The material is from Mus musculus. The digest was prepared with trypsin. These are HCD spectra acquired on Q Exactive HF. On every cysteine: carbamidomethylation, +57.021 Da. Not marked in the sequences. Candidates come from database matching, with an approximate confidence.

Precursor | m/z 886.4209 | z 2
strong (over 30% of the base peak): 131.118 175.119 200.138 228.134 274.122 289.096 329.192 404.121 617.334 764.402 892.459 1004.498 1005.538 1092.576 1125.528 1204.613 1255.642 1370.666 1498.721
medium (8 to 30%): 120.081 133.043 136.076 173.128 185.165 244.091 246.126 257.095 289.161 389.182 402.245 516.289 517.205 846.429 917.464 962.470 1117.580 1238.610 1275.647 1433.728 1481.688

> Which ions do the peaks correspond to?
y1 +R at 175.12; y2 +N at 289.16; y3 +L at 402.25; y4 +N at 516.29; y5 +T at 617.33; y6 +F at 764.40; y7 +Q at 892.46; y8 +L at 1005.54; y9 +S at 1092.58; y10 +Y at 1255.64; y11 +D at 1370.67; y12 +Q at 1498.72; b2 +LC at 274.12; b4 +QD at 517.21; y10-NH3 at 1238.61; y12-NH3 at 1481.69; a2 at 246.13; internal NL-CO at 200.14; internal NL at 228.13; internal QD at 244.09; internal CQ at 289.10; internal CQD at 404.12; Imm-F at 120.08; Imm-C(cam) at 133.04; Imm-Y at 136.08

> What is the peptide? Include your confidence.
LCQDYSLQFTNLNR
Est. probability: 99%

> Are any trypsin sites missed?
No missed sites.

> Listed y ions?
y1, y2, y3, y4, y5, y6, y7, y8, y9, y10, y11 and y12.